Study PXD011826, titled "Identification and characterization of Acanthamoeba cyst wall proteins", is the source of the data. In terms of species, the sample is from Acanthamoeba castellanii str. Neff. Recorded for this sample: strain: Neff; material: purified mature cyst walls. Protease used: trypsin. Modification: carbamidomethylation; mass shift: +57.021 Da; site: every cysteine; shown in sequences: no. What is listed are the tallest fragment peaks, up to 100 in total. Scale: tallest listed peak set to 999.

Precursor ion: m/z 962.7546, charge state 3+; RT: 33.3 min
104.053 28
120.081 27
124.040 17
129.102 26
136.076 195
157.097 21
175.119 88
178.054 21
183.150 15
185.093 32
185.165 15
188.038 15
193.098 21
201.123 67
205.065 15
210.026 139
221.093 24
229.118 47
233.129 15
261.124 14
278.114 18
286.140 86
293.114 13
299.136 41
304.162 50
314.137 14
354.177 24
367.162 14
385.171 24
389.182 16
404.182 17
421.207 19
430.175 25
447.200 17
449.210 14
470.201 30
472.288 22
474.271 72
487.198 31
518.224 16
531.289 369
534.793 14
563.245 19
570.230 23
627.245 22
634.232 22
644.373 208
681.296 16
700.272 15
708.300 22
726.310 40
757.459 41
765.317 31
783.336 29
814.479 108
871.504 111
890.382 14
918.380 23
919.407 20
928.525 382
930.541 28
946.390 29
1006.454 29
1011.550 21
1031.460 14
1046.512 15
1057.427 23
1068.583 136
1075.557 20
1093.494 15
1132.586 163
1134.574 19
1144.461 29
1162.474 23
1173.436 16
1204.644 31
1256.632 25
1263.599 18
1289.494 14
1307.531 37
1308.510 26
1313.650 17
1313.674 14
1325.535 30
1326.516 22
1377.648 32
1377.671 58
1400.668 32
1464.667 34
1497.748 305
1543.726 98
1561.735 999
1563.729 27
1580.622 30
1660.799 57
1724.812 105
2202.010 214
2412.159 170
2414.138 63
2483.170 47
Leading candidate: DLGYGGYGYESYPSGGMGM[+15.9949]GGGLLGGIER (0.90)
PTMs: oxidation on M19 | Elemental formula: C125H184N32O43S2 | Explained intensity: 73% | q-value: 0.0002 | From protein: Hsp20/alpha crystallin superfamily protein (ACA1_209250, L8GZP5) | Species: Acanthamoeba castellanii | Neutral mass: 2885.242 Da | Stretches of unproven order: D1-L2, E10-S11, P13-S14, G26-I27
Peak labels: 1561.735 [y17] | 928.525 [y10] | 531.289 [y5] | 1497.748 [y17-CH4SO] | 644.373 [y6] | 136.076 [Imm-Y] | 1132.586 [y12] | 1068.583 [y12-CH4SO] | 871.504 [y9] | 814.479 [y8] | 1724.812 [y18] | 1543.726 [y17-H2O] | 175.119 [y1] | 286.140 [b3] | 474.271 [y4] | 201.123 [a2] | 1377.671 [y15] | 304.162 [y2] | 229.118 [b2] | 299.136 [internal-PSGG] | 757.459 [y7] | 726.310 [b7] | 1307.531 [b12-H2O] | 185.093 [internal-PS] | 765.317 [b8-H2O] | 487.198 [internal-PSGGMG] | 1325.535 [b12] | 946.390 [b9] | 1144.461 [b11-H2O] | 783.336 [b8] | 104.053 [Imm-M] | 430.175 [internal-PSGGM] | 221.093 [internal-GY] | 1162.474 [b11] | 1057.427 [b10-H2O] | 708.300 [b7-H2O] | 193.098 [internal-GY-CO] | 157.097 [internal-PS-CO] | 1075.557 [y11] | 421.207 [a4] | 563.245 [b6] | 278.114 [internal-GYG] | 1263.599 [y13] | 205.065 [internal-GM[+15.9949]] | 233.129 [internal-YP-CO] | 261.124 [internal-YP] | 449.210 [b4] | 293.114 [internal-YE]